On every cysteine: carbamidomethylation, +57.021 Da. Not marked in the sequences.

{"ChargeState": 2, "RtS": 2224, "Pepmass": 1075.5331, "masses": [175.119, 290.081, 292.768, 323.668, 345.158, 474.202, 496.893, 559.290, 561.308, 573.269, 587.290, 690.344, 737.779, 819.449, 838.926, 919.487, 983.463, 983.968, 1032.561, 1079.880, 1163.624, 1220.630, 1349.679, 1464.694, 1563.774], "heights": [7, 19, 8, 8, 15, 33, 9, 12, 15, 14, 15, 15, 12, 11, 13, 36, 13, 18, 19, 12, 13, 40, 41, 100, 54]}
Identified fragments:
- y1 +R, 175.119
- y5, 561.308
- y6 +E, 690.344
- y8 +TK, 919.487
- y9 +I, 1032.561
- y10 +M, 1163.624
- y11 +G, 1220.630
- y12 +E, 1349.679
- y13 +D, 1464.694
- y14 +V, 1563.774
- y15(2+) +L, 838.926
- y17(2+) +CE, 983.463
- b3 +IAC, 345.158
- b4 +E, 474.202
- b5 +L, 587.290
- a5, 559.290
- internal CE, 290.081
- y17(2+) iso1, 983.968
Proposed peptide: IACELVDEGMITKEEAVSR, probability 0.99
Modifications: only the fixed ones | Chemical formula: C89H152N24O33S2 | Explained intensity: 87% | Cleavages seen: 13 of 18 | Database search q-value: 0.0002 | From protein: Pyruvate, phosphate dikinase (ppdK, B0MAG9) | Protein positions: 349-367 | Protein's organism: Anaerostipes caccae

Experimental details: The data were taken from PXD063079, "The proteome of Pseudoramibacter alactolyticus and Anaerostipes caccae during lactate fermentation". The study's record names Anaerostipes caccae and Pseudoramibacter alactolyticus. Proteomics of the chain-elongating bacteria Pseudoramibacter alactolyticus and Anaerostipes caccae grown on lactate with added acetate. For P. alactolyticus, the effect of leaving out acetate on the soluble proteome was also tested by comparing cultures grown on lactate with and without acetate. Conditions of this sample: material: cells; time: mid-exponential phase. Digestion enzyme: trypsin. Fragment spectra were generated by HCD and measured on Q Exactive.